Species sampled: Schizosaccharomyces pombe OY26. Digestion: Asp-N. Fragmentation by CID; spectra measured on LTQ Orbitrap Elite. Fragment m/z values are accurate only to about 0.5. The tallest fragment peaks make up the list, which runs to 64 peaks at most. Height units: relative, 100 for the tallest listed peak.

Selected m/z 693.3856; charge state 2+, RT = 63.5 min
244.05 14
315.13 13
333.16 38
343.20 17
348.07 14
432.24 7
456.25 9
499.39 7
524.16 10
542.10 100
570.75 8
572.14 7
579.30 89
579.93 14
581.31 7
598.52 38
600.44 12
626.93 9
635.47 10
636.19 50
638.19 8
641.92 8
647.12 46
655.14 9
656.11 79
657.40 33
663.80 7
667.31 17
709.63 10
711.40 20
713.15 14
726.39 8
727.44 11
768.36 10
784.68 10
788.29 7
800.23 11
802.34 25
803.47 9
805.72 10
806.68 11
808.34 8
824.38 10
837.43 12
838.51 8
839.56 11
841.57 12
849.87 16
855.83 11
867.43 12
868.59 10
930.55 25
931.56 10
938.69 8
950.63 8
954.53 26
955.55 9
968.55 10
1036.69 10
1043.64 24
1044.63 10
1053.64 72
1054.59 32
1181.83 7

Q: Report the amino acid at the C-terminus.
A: Glycine (G)

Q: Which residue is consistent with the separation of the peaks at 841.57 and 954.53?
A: gap=112.96; residue=leucine or isoleucine (L/I); residue mass=113.08

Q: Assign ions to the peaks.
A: 244.05 [b3], 315.13 [a4 or y3-H2O], 333.16 [y3], 343.20 [b4], 432.24 [y4], 456.25 [b5], 572.14 [y10^2], 600.44 [y11^2], 636.19 [y12^2], 656.11 [b12^2], 802.34 [y7], 803.47 [y7+i], 824.38 [b8-NH3], 841.57 [b8], 930.55 [y8], 931.56 [y8+i], 954.53 [b9], 955.55 [b9+i], 1043.64 [y9], 1044.63 [y9+i], 1053.64 [b10], 1054.59 [b10+i]

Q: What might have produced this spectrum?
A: DAGVLKEQLVKEG [secure]

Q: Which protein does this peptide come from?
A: Probable dihydrolipoyllysine-residue succinyltransferase component of 2-oxoglutarate dehydrogenase complex, mitochondrial (kgd2, O94681), residues 92 to 104.